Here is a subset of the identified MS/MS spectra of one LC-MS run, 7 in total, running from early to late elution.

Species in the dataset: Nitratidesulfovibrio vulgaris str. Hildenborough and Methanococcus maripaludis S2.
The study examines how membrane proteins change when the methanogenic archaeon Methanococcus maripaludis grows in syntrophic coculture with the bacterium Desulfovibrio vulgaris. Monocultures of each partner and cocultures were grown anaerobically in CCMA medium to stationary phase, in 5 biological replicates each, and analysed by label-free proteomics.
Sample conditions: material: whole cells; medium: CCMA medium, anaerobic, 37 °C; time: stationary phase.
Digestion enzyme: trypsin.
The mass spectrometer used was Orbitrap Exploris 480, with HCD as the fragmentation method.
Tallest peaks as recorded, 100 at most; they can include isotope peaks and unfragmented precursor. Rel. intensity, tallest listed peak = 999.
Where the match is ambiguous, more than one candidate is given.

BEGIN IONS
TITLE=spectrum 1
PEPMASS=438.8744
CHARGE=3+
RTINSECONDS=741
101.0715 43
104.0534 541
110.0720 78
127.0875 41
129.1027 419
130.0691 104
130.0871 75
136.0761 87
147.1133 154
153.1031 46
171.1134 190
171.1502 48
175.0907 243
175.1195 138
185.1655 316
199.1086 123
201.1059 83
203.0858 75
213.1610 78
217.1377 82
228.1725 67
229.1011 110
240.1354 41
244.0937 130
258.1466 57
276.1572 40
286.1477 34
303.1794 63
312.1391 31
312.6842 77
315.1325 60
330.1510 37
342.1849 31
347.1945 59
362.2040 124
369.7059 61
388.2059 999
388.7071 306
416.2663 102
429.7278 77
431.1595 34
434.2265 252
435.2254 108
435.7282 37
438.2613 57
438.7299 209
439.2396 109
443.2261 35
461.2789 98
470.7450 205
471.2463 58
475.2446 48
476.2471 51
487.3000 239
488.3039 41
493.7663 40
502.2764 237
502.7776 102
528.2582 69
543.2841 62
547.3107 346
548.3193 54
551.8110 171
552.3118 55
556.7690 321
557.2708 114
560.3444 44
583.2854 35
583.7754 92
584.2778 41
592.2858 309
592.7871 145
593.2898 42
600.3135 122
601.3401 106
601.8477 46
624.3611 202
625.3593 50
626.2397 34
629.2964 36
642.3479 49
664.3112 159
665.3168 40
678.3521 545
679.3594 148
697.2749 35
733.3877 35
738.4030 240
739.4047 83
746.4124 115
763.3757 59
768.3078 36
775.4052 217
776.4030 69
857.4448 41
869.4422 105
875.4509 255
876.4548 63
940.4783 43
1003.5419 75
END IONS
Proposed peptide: MAGDAMNHAIQR
Match probability: 99%
What each peak is: Imm-Q (101.0715), Imm-M (104.0534), Imm-H (110.0720), a2 (175.0907), y1 (175.1195), b2 (203.0858), int AGD (244.0937), y2 (303.1794), y5²⁺ (312.6842), int AGDA (315.1325), y6²⁺ (369.7059), y3 (416.2663), y8²⁺ (470.7450), y8²⁺ M+1 (471.2463), y4 (487.3000), y4 M+1 (488.3039), y9²⁺ (528.2582), y10²⁺ (556.7690), y10²⁺ M+1 (557.2708), y11-H2O²⁺ (583.2854), y11-NH3²⁺ (583.7754), y11-NH3²⁺ M+1 (584.2778), y11²⁺ (592.2858), y11²⁺ M+1 (592.7871), y11²⁺ M+2 (593.2898), y5 (624.3611), y5 M+1 (625.3593), y6 (738.4030), y6 M+1 (739.4047), y7 (869.4422), y8 (940.4783)
Probable co-eluting peptide: TPMISAEK, 2+, precursor 438.73. Ions: y1 (147.1133), b2 (199.1086), y2 (276.1572), b3 (330.1510), y3 (347.1945), y4 (434.2265), y5 (547.3107), y6 (678.3521), y7 (775.4052)

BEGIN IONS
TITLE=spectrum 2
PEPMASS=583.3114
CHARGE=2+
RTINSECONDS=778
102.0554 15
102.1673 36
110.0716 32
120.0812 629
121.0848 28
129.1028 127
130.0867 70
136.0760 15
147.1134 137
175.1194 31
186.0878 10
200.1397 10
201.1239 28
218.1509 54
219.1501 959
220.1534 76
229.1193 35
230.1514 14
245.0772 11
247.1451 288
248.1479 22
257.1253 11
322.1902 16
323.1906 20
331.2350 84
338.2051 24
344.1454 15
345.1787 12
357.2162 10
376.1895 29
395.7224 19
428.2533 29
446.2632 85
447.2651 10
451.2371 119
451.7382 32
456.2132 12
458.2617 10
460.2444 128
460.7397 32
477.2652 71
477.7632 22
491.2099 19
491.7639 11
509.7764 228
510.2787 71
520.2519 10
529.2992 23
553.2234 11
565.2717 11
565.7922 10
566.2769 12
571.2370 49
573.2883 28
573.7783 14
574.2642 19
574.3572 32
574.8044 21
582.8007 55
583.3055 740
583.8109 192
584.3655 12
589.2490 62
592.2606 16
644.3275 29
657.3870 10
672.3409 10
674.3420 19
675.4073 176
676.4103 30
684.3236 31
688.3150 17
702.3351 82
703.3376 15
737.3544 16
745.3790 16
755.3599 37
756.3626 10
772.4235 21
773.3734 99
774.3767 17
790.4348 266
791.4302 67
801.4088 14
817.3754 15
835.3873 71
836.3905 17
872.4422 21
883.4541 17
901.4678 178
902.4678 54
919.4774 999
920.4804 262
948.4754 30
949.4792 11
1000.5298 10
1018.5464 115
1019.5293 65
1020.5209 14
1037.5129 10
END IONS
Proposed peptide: FVEDTKDLAK
Match probability: 99%
What each peak is: Imm-E (102.0554), Imm-F (120.0812), Imm-F M+1 (121.0848), y1-H2O (129.1028), y1-NH3 (130.0867), y1 (147.1134), y2-H2O (200.1397), y2-NH3 (201.1239), y2 (218.1509), a2 (219.1501), a2 M+1 (220.1534), int VE (229.1193), int TK (230.1514), int ED (245.0772), b2 (247.1451), b2 M+1 (248.1479), y3 (331.2350), y6²⁺ (338.2051), int VED (344.1454), int DTK (345.1787), int KDL (357.2162), b3 (376.1895), y7²⁺ (395.7224), y4-H2O (428.2533), y4 (446.2632), y4 M+1 (447.2651), y8-H2O²⁺ (451.2371), y8-H2O²⁺ M+1 (451.7382), int TKDL (458.2617), y8²⁺ (460.2444), y9²⁺ (509.7764), y9²⁺ M+1 (510.2787), y5 (574.3572), b5 (592.2606), y6 (675.4073), y6 M+1 (676.4103), y7-H2O (772.4235), y7 (790.4348), b7-H2O (817.3754), b7 (835.3873), b7 M+1 (836.3905), y8-H2O (901.4678), y8-H2O M+1 (902.4678), y8 (919.4774), a8 (920.4804), b8 (948.4754), b8 M+1 (949.4792), y9-H2O (1000.5298), y9 (1018.5464)

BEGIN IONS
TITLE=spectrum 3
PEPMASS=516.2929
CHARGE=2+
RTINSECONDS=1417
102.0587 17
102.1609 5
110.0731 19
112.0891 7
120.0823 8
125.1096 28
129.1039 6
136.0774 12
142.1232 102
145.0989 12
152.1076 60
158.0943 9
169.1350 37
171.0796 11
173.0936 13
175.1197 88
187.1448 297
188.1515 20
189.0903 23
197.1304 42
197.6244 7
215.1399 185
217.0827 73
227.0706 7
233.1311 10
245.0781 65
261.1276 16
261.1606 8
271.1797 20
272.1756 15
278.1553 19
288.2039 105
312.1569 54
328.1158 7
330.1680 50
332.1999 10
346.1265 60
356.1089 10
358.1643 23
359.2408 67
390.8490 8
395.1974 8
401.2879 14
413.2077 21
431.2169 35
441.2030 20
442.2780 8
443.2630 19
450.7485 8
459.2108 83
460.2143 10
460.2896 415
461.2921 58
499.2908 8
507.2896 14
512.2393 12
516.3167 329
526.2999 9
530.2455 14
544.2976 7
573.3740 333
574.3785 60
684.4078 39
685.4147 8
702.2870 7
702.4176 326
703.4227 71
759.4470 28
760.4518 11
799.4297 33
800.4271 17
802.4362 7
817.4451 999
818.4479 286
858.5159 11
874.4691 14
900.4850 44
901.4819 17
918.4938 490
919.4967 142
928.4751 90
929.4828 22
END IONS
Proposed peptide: LTDEITALR
Match probability: 99%
What each peak is: int TA-CO (145.0989), y1-NH3 (158.0943), int TA (173.0936), y1 (175.1197), a2 (187.1448), b2-H2O (197.1304), b2 (215.1399), int TD (217.0827), int DE (245.0781), y2-NH3 (271.1797), y2 (288.2039), b3-H2O (312.1569), int TDE-H2O (328.1158), b3 (330.1680), int TDE (346.1265), int DEI (358.1643), y3 (359.2408), a4 (431.2169), b4-H2O (441.2030), y4-H2O (442.2780), y4-NH3 (443.2630), y8-H2O²⁺ (450.7485), b4 (459.2108), b4 M+1 (460.2143), y4 (460.2896), y4 M+1 (461.2921), parent-H2O²⁺ (507.2896), y5 (573.3740), y5 M+1 (574.3785), y6-H2O (684.4078), y6-H2O M+1 (685.4147), y6 (702.4176), y6 M+1 (703.4227), y7-H2O (799.4297), y7-H2O M+1 (800.4271), y7 (817.4451), y7 M+1 (818.4479), y8-H2O (900.4850), y8-H2O M+1 (901.4819), y8 (918.4938), y8 M+1 (919.4967)

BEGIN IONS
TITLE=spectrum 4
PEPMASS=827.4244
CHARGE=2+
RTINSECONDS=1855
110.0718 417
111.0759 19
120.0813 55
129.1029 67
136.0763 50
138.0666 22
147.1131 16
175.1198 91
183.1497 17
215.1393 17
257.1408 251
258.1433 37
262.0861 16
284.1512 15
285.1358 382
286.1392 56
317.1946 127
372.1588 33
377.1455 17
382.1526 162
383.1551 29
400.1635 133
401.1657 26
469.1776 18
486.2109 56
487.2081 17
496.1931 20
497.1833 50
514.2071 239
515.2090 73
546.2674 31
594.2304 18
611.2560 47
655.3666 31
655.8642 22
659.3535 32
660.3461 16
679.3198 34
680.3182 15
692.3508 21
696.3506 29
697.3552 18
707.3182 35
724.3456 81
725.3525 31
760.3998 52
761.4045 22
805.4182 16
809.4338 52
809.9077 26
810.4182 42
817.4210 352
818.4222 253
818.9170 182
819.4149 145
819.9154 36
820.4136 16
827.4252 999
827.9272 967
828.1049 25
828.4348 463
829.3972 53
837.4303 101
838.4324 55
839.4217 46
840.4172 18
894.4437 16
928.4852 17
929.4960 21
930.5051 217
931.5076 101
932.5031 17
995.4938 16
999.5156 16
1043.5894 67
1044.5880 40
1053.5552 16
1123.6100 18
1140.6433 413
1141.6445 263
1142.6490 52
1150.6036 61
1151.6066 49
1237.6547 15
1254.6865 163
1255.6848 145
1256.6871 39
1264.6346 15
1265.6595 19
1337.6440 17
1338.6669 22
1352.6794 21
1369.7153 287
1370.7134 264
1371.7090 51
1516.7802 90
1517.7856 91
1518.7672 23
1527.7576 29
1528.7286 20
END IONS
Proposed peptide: HFDNPILGTLNDAAR
Match probability: 99%
What each peak is: Imm-H (110.0718), Imm-H M+1 (111.0759), Imm-F (120.0813), y1 (175.1198), int TL (215.1393), a2 (257.1408), a2 M+1 (258.1433), b2 (285.1358), b2 M+1 (286.1392), y3 (317.1946), int FDN (377.1455), b3-H2O (382.1526), b3-H2O M+1 (383.1551), b3 (400.1635), b3 M+1 (401.1657), a4 (486.2109), b4-H2O (496.1931), b4-NH3 (497.1833), b4 (514.2071), b4 M+1 (515.2090), y5 (546.2674), b5-NH3 (594.2304), b5 (611.2560), y6 (659.3535), a6 (696.3506), a6 M+1 (697.3552), b6-NH3 (707.3182), b6 (724.3456), b6 M+1 (725.3525), y7 (760.3998), y7 M+1 (761.4045), a7 (809.4338), y8 (817.4210), y8 M+1 (818.4222), parent²⁺ (827.4252), parent²⁺ M+1 (827.9272), parent²⁺ M+2 (828.4348), b7 (837.4303), b7 M+1 (838.4324), b8 (894.4437), y9 (930.5051), y9 M+1 (931.5076), y9 M+2 (932.5031), b9 (995.4938), y10 (1043.5894), y10 M+1 (1044.5880), y11-NH3 (1123.6100), y11 (1140.6433), y11 M+1 (1141.6445), y11 M+2 (1142.6490), y12-NH3 (1237.6547), y12 (1254.6865), y12 M+1 (1255.6848), y12 M+2 (1256.6871), b12 (1337.6440), y13-NH3 (1352.6794), y13 (1369.7153), y13 M+1 (1370.7134), y13 M+2 (1371.7090), y14 (1516.7802), y14 M+1 (1517.7856)

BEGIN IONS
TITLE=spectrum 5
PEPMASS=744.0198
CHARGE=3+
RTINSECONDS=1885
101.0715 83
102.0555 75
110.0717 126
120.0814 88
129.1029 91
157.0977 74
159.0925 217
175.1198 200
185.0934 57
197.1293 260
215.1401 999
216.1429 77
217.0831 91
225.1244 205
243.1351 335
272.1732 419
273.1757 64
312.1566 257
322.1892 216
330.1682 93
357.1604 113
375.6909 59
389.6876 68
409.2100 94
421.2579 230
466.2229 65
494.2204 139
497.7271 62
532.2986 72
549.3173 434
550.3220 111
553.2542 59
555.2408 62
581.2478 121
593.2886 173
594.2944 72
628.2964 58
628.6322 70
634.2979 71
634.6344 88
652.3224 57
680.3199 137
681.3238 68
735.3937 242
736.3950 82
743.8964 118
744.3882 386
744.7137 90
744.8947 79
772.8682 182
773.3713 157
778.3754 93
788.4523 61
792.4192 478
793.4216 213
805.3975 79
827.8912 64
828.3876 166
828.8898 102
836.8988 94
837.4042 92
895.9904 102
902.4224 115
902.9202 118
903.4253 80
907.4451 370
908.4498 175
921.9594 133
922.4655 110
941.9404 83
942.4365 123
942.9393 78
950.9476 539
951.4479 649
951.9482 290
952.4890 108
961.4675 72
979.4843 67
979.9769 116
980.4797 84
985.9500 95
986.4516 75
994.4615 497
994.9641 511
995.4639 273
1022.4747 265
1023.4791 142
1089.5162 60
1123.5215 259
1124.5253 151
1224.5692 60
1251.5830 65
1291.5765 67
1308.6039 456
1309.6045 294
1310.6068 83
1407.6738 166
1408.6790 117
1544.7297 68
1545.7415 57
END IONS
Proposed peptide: ELSPMQHVGQTDDGWQVFR
Match probability: 99%
What each peak is: Imm-Q (101.0715), a1 (102.0555), Imm-H (110.0717), Imm-F (120.0814), int VG-CO (129.1029), int VG (157.0977), Imm-W (159.0925), y1 (175.1198), int SP (185.0934), a2 (215.1401), a2 M+1 (216.1429), int TD (217.0831), b2-H2O (225.1244), b2 (243.1351), b3-H2O (312.1566), y2 (322.1892), b3 (330.1682), int PMQ (357.1604), b4-H2O (409.2100), y3 (421.2579), int PMQH (494.2204), y4 (549.3173), y4 M+1 (550.3220), y9-H2O²⁺ (553.2542), int PMQHV (593.2886), int PMQHV M+1 (594.2944), y16³⁺ (634.2979), y16³⁺ M+1 (634.6344), y5 (735.3937), y5 M+1 (736.3950), y13²⁺ (772.8682), y13²⁺ M+1 (773.3713), y6 (792.4192), y6 M+1 (793.4216), y14-H2O²⁺ (827.8912), y14-NH3²⁺ (828.3876), y14-NH3²⁺ M+1 (828.8898), y14²⁺ (836.8988), y14²⁺ M+1 (837.4042), y15²⁺ (902.4224), y15²⁺ M+1 (902.9202), y15²⁺ M+2 (903.4253), y7 (907.4451), y7 M+1 (908.4498), y16-H2O²⁺ (941.9404), y16-NH3²⁺ (942.4365), y16-NH3²⁺ M+1 (942.9393), y16²⁺ (950.9476), y16²⁺ M+1 (951.4479), y16²⁺ M+2 (951.9482), b9-H2O (961.4675), y17-NH3²⁺ (985.9500), y17-NH3²⁺ M+1 (986.4516), y17²⁺ (994.4615), y17²⁺ M+1 (994.9641), y17²⁺ M+2 (995.4639), y8 (1022.4747), y8 M+1 (1023.4791), b10-H2O (1089.5162), y9 (1123.5215), y9 M+1 (1124.5253), y10 (1251.5830), y11-NH3 (1291.5765), y11 (1308.6039), y11 M+1 (1309.6045), y11 M+2 (1310.6068), y12 (1407.6738), y12 M+1 (1408.6790), y13 (1544.7297), y13 M+1 (1545.7415)

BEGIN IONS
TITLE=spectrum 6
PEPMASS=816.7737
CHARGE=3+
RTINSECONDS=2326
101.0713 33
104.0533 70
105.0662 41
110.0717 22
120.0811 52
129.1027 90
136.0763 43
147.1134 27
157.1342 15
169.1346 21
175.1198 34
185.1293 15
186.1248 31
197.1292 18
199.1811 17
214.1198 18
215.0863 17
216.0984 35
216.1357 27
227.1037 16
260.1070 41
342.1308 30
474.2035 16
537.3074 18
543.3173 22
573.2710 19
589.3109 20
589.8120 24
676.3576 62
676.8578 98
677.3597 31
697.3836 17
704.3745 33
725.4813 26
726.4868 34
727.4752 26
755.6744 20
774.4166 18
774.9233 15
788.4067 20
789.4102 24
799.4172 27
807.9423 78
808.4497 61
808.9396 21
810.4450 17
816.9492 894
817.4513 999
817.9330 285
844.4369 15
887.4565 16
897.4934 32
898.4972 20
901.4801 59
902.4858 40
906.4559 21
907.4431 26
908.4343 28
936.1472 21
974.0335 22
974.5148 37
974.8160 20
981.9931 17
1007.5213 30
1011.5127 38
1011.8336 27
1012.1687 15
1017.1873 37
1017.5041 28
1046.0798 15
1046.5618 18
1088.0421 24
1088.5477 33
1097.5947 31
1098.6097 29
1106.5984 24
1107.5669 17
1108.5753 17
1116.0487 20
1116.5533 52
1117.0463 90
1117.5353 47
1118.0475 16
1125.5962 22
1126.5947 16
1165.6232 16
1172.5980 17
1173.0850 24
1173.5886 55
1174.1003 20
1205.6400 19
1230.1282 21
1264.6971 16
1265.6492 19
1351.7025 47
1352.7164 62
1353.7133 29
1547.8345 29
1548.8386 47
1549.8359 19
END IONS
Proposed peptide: GAMVDVSKIPVPEDISLNHWLK
Match probability: 99%
What each peak is: a2 (101.0713), Imm-M (104.0533), Imm-H (110.0717), y1-H2O (129.1027), y1 (147.1134), b3 (260.1070), int PED (342.1308), b5 (474.2035), b6 (573.2710), b12-NH3²⁺ (589.3109), b12-NH3²⁺ M+1 (589.8120), y11²⁺ (676.3576), y11²⁺ M+1 (676.8578), y11²⁺ M+2 (677.3597), y5 (697.3836), y13²⁺ (774.4166), y13²⁺ M+1 (774.9233), b8 (788.4067), y7 (897.4934), y7 M+1 (898.4972), b9 (901.4801), b9 M+1 (902.4858), b11 (1097.5947), y9-NH3 (1108.5753), y9 (1125.5962), y9 M+1 (1126.5947), y11 (1351.7025), y11 M+1 (1352.7164), y11 M+2 (1353.7133), y13 (1547.8345), y13 M+1 (1548.8386), y13 M+2 (1549.8359)

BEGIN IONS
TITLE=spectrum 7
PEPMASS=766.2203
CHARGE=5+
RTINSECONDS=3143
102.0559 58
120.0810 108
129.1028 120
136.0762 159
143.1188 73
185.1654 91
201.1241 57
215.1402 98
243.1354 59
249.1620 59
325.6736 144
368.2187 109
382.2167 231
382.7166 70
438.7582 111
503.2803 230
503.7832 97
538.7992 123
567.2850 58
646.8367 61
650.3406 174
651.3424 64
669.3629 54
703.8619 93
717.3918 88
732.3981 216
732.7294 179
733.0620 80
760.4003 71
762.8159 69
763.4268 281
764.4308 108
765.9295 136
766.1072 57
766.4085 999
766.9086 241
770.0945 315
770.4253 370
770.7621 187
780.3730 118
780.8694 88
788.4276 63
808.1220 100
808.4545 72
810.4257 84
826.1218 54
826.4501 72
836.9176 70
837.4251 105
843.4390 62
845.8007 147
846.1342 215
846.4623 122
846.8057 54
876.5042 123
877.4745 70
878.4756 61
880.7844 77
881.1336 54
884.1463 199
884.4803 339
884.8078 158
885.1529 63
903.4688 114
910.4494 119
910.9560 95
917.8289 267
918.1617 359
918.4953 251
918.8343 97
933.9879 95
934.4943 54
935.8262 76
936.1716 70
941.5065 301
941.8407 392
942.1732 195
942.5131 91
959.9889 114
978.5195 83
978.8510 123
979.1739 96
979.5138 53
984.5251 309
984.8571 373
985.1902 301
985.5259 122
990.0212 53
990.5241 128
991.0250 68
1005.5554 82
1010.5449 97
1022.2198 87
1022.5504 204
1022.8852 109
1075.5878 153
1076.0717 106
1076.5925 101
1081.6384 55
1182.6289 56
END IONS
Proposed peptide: RHLNELLEATDNLLGDLDRLTGGRYPALHDVLAR
Match probability: 90%
What each peak is: Imm-E (102.0559), Imm-Y (136.0762), int LT (215.1402), int EL (243.1354), b5²⁺ (325.6736), b6²⁺ (382.2167), b6²⁺ M+1 (382.7166), b7²⁺ (438.7582), b8²⁺ (503.2803), b8²⁺ M+1 (503.7832), b9²⁺ (538.7992), b11²⁺ (646.8367), b5 (650.3406), b5 M+1 (651.3424), b12²⁺ (703.8619), y20³⁺ (732.3981), y20³⁺ M+1 (732.7294), y20³⁺ M+2 (733.0620), b13²⁺ (760.4003), parent-NH3⁵⁺ (762.8159), b6 (763.4268), b6 M+1 (764.4308), y21³⁺ (770.0945), y21³⁺ M+1 (770.4253), y21³⁺ M+2 (770.7621), y23³⁺ (845.8007), y23³⁺ M+1 (846.1342), y23³⁺ M+2 (846.4623), b7 (876.5042), y24³⁺ (884.1463), y24³⁺ M+1 (884.4803), y24³⁺ M+2 (884.8078), y25³⁺ (917.8289), y25³⁺ M+1 (918.1617), y25³⁺ M+2 (918.4953), y25³⁺ M+3 (918.8343), y26³⁺ (941.5065), y26³⁺ M+1 (941.8407), y26³⁺ M+2 (942.1732), y26³⁺ M+3 (942.5131), b26³⁺ (978.5195), b26³⁺ M+1 (978.8510), y27³⁺ (984.5251), y27³⁺ M+1 (984.8571), y27³⁺ M+2 (985.1902), y27³⁺ M+3 (985.5259), b8 (1005.5554), y28³⁺ (1022.2198), y28³⁺ M+1 (1022.5504), y28³⁺ M+2 (1022.8852)